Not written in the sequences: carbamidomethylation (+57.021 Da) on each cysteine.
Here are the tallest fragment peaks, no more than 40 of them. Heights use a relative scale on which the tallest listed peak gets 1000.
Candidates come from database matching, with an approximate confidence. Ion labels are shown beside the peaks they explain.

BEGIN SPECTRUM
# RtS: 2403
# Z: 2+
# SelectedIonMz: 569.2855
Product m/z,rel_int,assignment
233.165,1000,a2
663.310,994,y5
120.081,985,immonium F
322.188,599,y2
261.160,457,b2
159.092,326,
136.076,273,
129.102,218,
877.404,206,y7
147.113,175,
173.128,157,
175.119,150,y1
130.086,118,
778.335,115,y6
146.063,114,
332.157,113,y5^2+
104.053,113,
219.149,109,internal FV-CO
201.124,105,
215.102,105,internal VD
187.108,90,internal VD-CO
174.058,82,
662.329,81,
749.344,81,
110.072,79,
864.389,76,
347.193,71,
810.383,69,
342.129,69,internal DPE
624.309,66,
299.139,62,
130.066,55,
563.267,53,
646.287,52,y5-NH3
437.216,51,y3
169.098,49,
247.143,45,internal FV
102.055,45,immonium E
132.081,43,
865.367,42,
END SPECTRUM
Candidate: LFVDPEN[+0.9840]FR (prob. 0.99)
Modified residues: deamidation on N7
Formula: C53H76N12O16
Mass error: +5.5 ppm
Intensity explained: 67%
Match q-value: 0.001
Order not fixed by the main ion series: L1-F2, P5-E6

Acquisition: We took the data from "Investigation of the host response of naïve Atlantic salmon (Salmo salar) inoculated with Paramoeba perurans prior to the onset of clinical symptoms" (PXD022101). Derived from Salmo salar. Experimental condition: material: blood serum. Proteolytic enzyme: trypsin. The mass spectrometer used was Q Exactive, with HCD as the fragmentation method.